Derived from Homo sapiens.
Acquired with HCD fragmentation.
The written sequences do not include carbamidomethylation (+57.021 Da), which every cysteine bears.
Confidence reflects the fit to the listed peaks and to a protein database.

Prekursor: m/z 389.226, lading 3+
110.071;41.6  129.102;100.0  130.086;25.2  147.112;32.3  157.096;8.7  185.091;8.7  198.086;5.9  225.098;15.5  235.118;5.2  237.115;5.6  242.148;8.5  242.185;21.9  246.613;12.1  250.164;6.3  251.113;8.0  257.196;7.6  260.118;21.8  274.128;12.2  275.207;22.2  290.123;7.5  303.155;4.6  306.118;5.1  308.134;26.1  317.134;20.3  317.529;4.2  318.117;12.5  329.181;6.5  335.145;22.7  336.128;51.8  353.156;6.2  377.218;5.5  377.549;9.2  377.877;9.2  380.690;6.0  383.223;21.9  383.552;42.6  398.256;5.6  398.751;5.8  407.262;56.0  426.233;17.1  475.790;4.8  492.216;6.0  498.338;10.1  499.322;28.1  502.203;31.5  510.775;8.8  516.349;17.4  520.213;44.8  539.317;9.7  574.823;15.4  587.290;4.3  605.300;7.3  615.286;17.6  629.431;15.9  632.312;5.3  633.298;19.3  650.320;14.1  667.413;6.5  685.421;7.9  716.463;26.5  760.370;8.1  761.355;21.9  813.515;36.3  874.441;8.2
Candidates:
- QSHPSLQLKK (prob. 99%)
Modifications: none | Chemical formula: C51H88N16O15 | Theoretical neutral mass: 1164.6615 Da | Bonds covered: 7 of 9 | Protein: Interleukin-37 (IL37, Q9NZH6) | Residues: 128-137 | Neutral mass: 1164.656 Da | Order not fixed by the main ion series: Q1-S2, Q7-L8
Ions assigned: y1-H2O (129.102) | y7++ (407.262) | b3-NH3 (336.128) | b5-NH3 (520.213) | precursor-NH3+++ (383.552) | H immonium (110.071) | y7 (813.515) | y1 (147.112) | y4-NH3 (499.322) | y6 (716.463) | y1-NH3 (130.086) | b3-H2O (335.145) | y2 (275.207) | internal-LK (242.185) | precursor-H2O+++ (383.223) | b7-NH3 (761.355) | b5-H2O++ (260.118) | b6-NH3 (633.298) | y4 (516.349) | internal-PSLQ (426.233) | y5 (629.431) | internal-SH (225.098) | b6 (650.320) | y4-H2O (498.338) | internal-PSLQL (539.317) | internal-PS-CO (157.096) | internal-PS (185.091) | internal-LQ (242.148) | b8-NH3 (874.441) | b7-H2O (760.370) | y2-H2O (257.196) | internal-SLQ (329.181) | internal-PSLQLK (667.413) | y4-NH3++ (250.164) | b3 (353.156) | b7-H2O++ (380.690) | b2-H2O (198.086) | y7-NH3++ (398.751) | y7-H2O++ (398.256) | b6-H2O (632.312) | internal-HP (235.118) | y8++ (475.790) | y8+++ (317.529)